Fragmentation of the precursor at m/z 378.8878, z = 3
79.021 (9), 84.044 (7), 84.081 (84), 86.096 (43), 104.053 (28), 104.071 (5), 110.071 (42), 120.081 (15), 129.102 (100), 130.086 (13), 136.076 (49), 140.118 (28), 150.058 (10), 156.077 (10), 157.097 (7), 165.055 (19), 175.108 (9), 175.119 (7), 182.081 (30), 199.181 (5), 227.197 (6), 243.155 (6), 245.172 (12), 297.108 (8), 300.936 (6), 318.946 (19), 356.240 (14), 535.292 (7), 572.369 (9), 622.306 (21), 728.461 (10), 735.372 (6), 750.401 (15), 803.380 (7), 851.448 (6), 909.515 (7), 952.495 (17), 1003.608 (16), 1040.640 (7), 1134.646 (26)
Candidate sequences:
  RAKMIKKEM (99%)
Molecular formula: C48H91N15O12S2; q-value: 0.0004; From protein: Peregrin (BRPF1, P55201); Organism: Homo sapiens; Precursor neutral mass: 1133.642 Da
Fragment annotation: 84.04 is Imm-E-H2O | 84.08 is Imm-K-NH3 | 86.10 is Imm-L/I | 104.05 is Imm-M | 150.06 is y1 | 356.24 is b3 | 535.29 is y4 | 728.46 is b6 | 1134.65 is precursor

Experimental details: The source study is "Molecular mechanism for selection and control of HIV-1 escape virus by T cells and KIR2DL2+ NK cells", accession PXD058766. Organisms in this study: Homo sapiens and Human immunodeficiency virus 1. Sample details: strain: CD4.221-C*12:02; material: B lymphoblastoid cells; treatment: HIV-1 NL4-3 PolV472A infection; genotype: virus Pol V472A mutant; time: 3 days post infection; extract: HLA class I peptides (W6/32 immunoprecipitation); fraction: even fraction pool. No digest: the peptides were measured without adding a protease. The mass spectrometer was Q Exactive HF.